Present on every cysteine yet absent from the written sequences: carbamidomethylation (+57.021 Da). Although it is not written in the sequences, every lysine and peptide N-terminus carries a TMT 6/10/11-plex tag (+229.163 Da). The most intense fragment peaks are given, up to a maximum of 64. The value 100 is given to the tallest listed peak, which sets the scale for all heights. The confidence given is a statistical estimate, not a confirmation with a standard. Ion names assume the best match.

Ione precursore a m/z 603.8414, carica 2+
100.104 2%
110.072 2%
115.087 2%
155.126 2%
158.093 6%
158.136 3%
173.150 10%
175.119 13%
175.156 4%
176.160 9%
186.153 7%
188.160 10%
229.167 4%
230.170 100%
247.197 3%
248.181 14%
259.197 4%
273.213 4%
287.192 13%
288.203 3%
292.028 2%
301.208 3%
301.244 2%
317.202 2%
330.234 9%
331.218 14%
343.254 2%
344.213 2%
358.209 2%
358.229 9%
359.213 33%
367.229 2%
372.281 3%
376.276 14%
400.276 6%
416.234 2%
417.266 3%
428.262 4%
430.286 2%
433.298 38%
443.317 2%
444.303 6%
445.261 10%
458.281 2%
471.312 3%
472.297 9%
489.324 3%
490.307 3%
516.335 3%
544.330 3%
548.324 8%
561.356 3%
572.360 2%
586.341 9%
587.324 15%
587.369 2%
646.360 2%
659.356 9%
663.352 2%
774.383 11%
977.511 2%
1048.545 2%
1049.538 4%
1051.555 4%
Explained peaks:
| m/z | ion |
|---|---|
| 376.276 | y1 |
| 433.298 | y2 |
| 548.324 | y3 |
| 663.352 | y4 |
| 287.192 | b1 |
| 358.229 | b2 |
| 445.261 | b3 |
| 544.330 | b4 |
| 659.356 | b5 |
| 774.383 | b6 |
| 259.197 | a1 |
| 330.234 | a2 |
| 417.266 | a3 |
| 516.335 | a4 |
| 230.170 | tag ion |
Potential peptides: {"GASVDDGK": "99%"}
Molecular formula: C45[13C]8H89N11[15N]2O18 | Calculated monoisotopic mass: 1205.6658 Da | Share of listed intensity explained: 49%

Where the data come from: The sample was obtained from Emiliania huxleyi. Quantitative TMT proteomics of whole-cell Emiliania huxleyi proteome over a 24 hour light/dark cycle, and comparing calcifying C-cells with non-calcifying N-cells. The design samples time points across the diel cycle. The proteins underwent trypsin digestion. Setup: Q Exactive HF, HCD.